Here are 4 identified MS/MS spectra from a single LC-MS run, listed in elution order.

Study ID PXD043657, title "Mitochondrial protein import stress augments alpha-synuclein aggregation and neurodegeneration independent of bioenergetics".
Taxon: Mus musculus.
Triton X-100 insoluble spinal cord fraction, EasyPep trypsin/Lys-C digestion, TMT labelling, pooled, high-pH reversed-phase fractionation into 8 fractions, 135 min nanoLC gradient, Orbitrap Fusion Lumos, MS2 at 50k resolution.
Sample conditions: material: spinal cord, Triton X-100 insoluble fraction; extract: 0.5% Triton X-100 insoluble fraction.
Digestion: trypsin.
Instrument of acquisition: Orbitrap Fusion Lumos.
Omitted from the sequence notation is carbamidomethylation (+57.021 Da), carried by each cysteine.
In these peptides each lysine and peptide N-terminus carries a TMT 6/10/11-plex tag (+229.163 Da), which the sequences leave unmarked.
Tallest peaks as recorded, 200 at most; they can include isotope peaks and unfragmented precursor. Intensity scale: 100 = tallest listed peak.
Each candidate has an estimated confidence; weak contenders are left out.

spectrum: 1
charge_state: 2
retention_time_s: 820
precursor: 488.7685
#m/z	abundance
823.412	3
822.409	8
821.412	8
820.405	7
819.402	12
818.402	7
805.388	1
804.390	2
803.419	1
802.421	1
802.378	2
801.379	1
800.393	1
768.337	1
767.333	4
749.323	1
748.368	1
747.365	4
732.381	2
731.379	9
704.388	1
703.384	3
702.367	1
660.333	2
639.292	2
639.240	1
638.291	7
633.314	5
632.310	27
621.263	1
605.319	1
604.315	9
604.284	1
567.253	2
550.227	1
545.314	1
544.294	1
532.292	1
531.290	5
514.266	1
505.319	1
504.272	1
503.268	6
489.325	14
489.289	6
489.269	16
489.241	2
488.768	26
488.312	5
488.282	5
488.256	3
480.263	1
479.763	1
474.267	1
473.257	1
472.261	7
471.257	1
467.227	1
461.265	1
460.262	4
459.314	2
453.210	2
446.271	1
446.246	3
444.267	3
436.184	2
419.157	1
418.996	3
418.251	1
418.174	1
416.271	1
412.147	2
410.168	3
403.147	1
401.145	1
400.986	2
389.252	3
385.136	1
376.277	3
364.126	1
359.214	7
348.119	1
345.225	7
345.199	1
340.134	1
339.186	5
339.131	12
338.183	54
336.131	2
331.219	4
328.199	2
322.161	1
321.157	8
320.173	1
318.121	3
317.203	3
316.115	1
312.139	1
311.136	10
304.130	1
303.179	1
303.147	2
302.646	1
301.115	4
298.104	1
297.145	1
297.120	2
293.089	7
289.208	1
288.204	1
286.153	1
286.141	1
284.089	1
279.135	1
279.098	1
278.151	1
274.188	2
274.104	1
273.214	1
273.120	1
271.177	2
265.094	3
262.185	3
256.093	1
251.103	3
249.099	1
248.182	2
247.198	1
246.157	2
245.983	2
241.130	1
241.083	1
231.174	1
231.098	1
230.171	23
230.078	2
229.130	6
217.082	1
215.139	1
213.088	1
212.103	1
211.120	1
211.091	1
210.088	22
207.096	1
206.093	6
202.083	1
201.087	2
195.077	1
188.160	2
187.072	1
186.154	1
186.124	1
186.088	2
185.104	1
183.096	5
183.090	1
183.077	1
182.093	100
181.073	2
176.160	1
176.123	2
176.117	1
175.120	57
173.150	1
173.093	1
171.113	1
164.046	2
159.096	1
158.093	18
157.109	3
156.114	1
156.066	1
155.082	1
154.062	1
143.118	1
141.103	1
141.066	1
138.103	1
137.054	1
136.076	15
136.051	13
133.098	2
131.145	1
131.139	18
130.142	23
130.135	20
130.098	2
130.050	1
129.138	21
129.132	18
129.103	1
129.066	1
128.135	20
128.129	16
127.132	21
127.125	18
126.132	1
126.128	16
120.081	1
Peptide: SEGEVAR (very strong, 98%)
Monoisotopic mass: 975.5188 Da
Precursor mass error: +3.7 ppm
Bond coverage: 6 of 6
Species: Mus musculus
Order not shown by the fragments: none
Peak identities: 126.128 tag reporter; 126.132 tag reporter; 127.125 tag reporter; 127.132 tag reporter; 128.129 tag reporter; 128.135 tag reporter; 129.132 tag reporter; 129.138 tag reporter; 130.135 tag reporter; 130.142 tag reporter; 131.139 tag reporter; 131.145 tag reporter; 157.109 y(1)-H2O; 158.093 y(1)-NH3; 159.096 y(1)-NH3 isotope; 175.120 y(1); 176.123 y(1) isotope; 229.130 y(2)-NH3; 230.171 cleaved tag; 231.174 cleaved tag isotope; 246.157 y(2); 286.141 internal-GEV; 298.104 internal-EGE-H2O; 316.115 internal-EGE; 317.203 b(1); 328.199 y(3)-NH3; 345.225 y(3); 418.251 a(2); 446.246 b(2); 474.267 y(4); 479.763 precursor-H2O^2+; 480.263 precursor-H2O^2+ isotope; 488.768 precursor^2+; 489.269 precursor^2+ isotope; 503.268 b(3); 504.272 b(3) isotope; 514.266 y(5)-NH3; 531.290 y(5); 532.292 y(5) isotope; 604.315 a(4); 605.319 a(4) isotope; 632.310 b(4); 633.314 b(4) isotope; 660.333 y(6); 703.384 a(5); 704.388 a(5) isotope; 731.379 b(5); 732.381 b(5) isotope; 802.421 b(6); 803.419 b(6) isotope

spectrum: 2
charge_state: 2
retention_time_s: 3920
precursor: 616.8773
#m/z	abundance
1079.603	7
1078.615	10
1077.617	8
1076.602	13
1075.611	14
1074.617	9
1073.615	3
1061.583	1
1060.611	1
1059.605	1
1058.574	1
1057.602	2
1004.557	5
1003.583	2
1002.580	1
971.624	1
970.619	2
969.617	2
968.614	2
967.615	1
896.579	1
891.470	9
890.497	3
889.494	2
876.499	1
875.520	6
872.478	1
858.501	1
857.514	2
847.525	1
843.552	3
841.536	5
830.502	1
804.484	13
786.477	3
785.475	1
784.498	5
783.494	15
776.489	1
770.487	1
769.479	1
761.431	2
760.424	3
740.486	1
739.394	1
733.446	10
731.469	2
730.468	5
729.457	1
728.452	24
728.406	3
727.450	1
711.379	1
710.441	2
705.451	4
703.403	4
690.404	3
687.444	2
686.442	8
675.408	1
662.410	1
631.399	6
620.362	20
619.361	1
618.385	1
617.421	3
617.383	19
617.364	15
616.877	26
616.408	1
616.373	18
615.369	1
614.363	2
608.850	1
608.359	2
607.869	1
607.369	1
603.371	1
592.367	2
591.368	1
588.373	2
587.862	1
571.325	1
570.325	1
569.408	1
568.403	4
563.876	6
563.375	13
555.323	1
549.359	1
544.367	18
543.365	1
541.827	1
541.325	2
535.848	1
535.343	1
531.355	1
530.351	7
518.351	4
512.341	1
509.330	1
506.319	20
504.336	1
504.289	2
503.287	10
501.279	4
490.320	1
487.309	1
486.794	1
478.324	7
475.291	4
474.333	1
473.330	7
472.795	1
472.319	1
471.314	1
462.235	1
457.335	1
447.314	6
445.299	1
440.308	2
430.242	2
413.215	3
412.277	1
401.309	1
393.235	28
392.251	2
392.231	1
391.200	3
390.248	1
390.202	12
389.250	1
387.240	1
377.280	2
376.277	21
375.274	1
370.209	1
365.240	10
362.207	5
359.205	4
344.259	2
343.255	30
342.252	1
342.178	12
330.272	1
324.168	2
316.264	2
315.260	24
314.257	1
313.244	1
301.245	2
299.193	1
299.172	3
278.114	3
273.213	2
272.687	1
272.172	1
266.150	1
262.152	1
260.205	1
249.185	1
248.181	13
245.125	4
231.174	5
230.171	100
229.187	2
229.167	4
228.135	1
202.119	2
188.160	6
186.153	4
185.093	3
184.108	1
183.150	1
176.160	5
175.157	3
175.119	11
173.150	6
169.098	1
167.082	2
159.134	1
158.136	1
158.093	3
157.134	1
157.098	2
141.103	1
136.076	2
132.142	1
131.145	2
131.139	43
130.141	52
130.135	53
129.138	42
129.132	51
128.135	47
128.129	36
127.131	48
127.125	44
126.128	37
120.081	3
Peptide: CLLSGPK (strong, 90%)
Monoisotopic mass: 1231.7364 Da
Precursor mass error: +2.9 ppm
Bond coverage: 5 of 6
Species: Mus musculus
Order not shown by the fragments: L3-S4
Peak identities: 126.128 tag reporter; 127.125 tag reporter; 127.131 tag reporter; 128.129 tag reporter; 128.135 tag reporter; 129.132 tag reporter; 129.138 tag reporter; 130.135 tag reporter; 130.141 tag reporter; 131.139 tag reporter; 131.145 tag reporter; 132.142 tag reporter isotope; 230.171 cleaved tag; 231.174 cleaved tag isotope; 362.207 a(1); 376.277 y(1); 377.280 y(1) isotope; 390.202 b(1); 473.330 y(2); 474.333 y(2) isotope; 475.291 a(2); 503.287 b(2); 504.289 b(2) isotope; 512.341 y(3)-H2O; 530.351 y(3); 531.355 y(3) isotope; 588.373 a(3); 607.869 precursor-H2O^2+; 608.359 precursor-NH3^2+; 616.877 precursor^2+; 617.383 precursor^2+ isotope; 675.408 a(4); 703.403 b(4); 730.468 y(5); 731.469 y(5) isotope; 760.424 b(5); 761.431 b(5) isotope; 843.552 y(6)

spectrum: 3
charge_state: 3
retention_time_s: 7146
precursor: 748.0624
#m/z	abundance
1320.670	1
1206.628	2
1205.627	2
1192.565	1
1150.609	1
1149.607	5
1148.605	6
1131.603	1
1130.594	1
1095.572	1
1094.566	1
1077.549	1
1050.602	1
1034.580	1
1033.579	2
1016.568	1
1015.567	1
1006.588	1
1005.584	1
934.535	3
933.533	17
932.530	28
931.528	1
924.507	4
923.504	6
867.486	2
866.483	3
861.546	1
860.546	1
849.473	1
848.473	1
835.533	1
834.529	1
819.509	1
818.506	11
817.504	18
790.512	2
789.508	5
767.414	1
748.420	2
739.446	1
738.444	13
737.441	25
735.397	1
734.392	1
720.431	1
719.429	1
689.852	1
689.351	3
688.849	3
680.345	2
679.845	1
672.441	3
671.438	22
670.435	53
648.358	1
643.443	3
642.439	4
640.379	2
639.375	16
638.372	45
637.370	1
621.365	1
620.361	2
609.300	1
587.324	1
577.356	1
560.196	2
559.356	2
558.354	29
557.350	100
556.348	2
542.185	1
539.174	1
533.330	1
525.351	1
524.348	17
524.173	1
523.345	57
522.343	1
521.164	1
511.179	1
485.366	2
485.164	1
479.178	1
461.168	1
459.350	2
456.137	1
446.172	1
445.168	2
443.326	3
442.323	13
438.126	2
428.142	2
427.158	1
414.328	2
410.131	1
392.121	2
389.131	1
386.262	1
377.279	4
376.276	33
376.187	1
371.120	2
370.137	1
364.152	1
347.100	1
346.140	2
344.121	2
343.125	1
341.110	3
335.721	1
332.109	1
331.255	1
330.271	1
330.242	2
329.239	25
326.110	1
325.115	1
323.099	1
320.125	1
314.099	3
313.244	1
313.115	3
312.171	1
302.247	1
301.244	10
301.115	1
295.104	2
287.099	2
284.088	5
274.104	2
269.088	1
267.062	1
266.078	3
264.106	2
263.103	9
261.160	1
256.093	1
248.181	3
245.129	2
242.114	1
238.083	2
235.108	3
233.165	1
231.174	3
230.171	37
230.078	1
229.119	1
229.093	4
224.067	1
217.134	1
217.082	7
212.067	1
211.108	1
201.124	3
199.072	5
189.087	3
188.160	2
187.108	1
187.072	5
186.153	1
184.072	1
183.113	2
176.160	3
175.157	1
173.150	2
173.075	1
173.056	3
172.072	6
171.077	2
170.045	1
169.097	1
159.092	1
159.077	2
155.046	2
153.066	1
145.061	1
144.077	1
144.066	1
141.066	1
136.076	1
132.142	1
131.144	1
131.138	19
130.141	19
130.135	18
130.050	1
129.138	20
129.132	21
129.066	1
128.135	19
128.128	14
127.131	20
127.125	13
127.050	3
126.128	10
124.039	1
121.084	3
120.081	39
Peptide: VIDIFDTDGNGEVDFK (very strong, 99%)
Monoisotopic mass: 2241.1571 Da
Precursor mass error: +3.7 ppm
Bond coverage: 15 of 15
Species: Mus musculus
Order not shown by the fragments: none
Peak identities: 120.081 Imm-F; 121.084 Imm-F isotope; 126.128 tag reporter; 127.125 tag reporter; 127.131 tag reporter; 128.128 tag reporter; 128.135 tag reporter; 129.132 tag reporter; 129.138 tag reporter; 130.135 tag reporter; 130.141 tag reporter; 131.138 tag reporter; 131.144 tag reporter; 132.142 tag reporter isotope; 144.077 internal-GN-CO; 145.061 internal-DG-CO; 159.077 internal-GE-CO; 172.072 internal-GN; 173.056 internal-DG; 173.075 internal-GN isotope; 187.072 internal-GE; 189.087 internal-DT-CO; 199.072 internal-DT-H2O; 201.124 internal-ID-CO; 217.082 internal-DT; 229.093 internal-GNG; 229.119 internal-ID; 230.171 cleaved tag; 231.174 cleaved tag isotope; 233.165 internal-IF-CO; 235.108 internal-FD-CO; 256.093 internal-TDG-H2O; 261.160 internal-IF; 263.103 internal-FD; 264.106 internal-FD isotope; 274.104 internal-TDG; 287.099 internal-DGN; 301.115 internal-NGE; 301.244 a(1); 302.247 a(1) isotope; 314.099 internal-DTD-H2O; 329.239 b(1); 330.242 b(1) isotope; 332.109 internal-DTD; 344.121 internal-DGNG; 346.140 internal-FDT-H2O; 364.152 internal-FDT; 376.187 internal-DIF; 376.276 y(1); 377.279 y(1) isotope; 389.131 internal-DTDG; 414.328 a(2); 442.323 b(2); 443.326 b(2) isotope; 479.178 internal-FDTD; 523.345 y(2); 524.348 y(2) isotope; 525.351 y(2) 2nd isotope; 557.350 b(3); 558.354 b(3) isotope; 559.356 b(3) 2nd isotope; 620.361 y(3)-H2O; 621.365 y(3)-H2O isotope; 638.372 y(3); 639.375 y(3) isotope; 640.379 y(3) 2nd isotope; 642.439 a(4); 643.443 a(4) isotope; 670.435 b(4); 671.438 b(4) isotope; 672.441 b(4) 2nd isotope; 719.429 y(4)-H2O; 720.431 y(4)-H2O isotope; 737.441 y(4); 738.444 y(4) isotope; 739.446 y(4) 2nd isotope; 789.508 a(5); 790.512 a(5) isotope; 817.504 b(5); 818.506 b(5) isotope; 819.509 b(5) 2nd isotope; 848.473 y(5)-H2O; 866.483 y(5); 867.486 y(5) isotope; 923.504 y(6); 924.507 y(6) isotope; 932.530 b(6); 933.533 b(6) isotope; 934.535 b(6) 2nd isotope; 1005.584 a(7); 1006.588 a(7) isotope; 1015.567 b(7)-H2O; 1016.568 b(7)-H2O isotope; 1033.579 b(7); 1034.580 b(7) isotope; 1077.549 y(8)-NH3; 1094.566 y(8); 1095.572 y(8) isotope; 1130.594 b(8)-H2O; 1131.603 b(8)-H2O isotope; 1148.605 b(8); 1149.607 b(8) isotope; 1150.609 b(8) 2nd isotope; 1192.565 y(9)-NH3; 1205.627 b(9); 1206.628 b(9) isotope

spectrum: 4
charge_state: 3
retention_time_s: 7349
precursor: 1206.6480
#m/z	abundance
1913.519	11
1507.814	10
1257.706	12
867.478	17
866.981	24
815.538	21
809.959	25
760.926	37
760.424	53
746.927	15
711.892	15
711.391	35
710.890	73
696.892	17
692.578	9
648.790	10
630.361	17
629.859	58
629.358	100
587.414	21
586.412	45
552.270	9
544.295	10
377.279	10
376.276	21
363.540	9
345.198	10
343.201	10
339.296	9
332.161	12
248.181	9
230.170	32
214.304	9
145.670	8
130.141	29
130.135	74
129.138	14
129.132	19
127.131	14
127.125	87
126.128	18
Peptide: DLKPETDYVVNVYSVVEDEYSEPLK (strong, 90%)
Monoisotopic mass: 3616.9009 Da
Precursor mass error: +5.9 ppm
Bond coverage: 9 of 24
Species: Mus musculus
Order not shown by the fragments: L2-K3, P4-D7, V12-E22, P23-L24
Peak identities: 126.128 tag reporter; 127.125 tag reporter; 127.131 tag reporter; 129.132 tag reporter; 129.138 tag reporter; 130.135 tag reporter; 130.141 tag reporter; 230.170 cleaved tag; 345.198 b(1); 376.276 y(1); 377.279 y(1) isotope; 586.412 y(3); 587.414 y(3) isotope; 629.358 b(7)^2+; 629.859 b(7)^2+ isotope; 630.361 b(7)^2+ 2nd isotope; 710.890 b(8)^2+; 711.391 b(8)^2+ isotope; 711.892 b(8)^2+ 2nd isotope; 760.424 b(9)^2+; 760.926 b(9)^2+ isotope; 809.959 b(10)^2+; 815.538 b(3); 866.981 b(11)^2+; 867.478 b(11)^2+ isotope; 1257.706 b(7)